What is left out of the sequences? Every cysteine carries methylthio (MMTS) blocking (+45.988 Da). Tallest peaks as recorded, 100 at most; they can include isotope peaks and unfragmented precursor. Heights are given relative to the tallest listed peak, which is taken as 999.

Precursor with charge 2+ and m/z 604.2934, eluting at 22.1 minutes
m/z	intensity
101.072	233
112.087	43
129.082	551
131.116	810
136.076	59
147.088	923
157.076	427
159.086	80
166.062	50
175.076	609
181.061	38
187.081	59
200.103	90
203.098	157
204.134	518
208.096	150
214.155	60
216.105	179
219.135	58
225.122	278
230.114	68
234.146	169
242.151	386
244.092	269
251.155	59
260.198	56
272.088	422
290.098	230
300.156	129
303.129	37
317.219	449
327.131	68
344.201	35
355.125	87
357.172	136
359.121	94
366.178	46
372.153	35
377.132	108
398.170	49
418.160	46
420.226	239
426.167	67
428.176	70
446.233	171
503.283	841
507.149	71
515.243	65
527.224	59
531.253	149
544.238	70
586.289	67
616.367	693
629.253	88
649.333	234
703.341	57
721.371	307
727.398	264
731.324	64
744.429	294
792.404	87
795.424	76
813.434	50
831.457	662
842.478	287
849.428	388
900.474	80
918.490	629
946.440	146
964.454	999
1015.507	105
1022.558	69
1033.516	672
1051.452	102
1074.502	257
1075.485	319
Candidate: SSDSSQLGELGK - confident
Elemental formula: C48H82N14O22
Error: -0.5 ppm
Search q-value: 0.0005
Measured neutral mass: 1206.572 Da
What each peak is: Q immonium (101.07), y2 (204.13), b3-H2O (272.09), b3 (290.10), int(LGE) (300.16), int(SSQ) (303.13), y3 (317.22), b4-H2O (359.12), b4 (377.13), int(DSSQ) (418.16), y5 (503.28), y6 (616.37), y7-NH3 (727.40), y7 (744.43), y8 (831.46), y9-H2O (900.47), y9 (918.49), y10-H2O (1015.51), y10 (1033.52)

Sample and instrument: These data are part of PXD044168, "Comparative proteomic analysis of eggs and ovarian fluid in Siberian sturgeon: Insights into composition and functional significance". The sample was taken from Acipenser baerii. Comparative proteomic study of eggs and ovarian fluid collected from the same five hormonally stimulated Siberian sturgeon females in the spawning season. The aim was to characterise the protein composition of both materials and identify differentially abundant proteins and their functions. For digestion, trypsin was used. The instrument in this experiment was Orbitrap Exploris 480.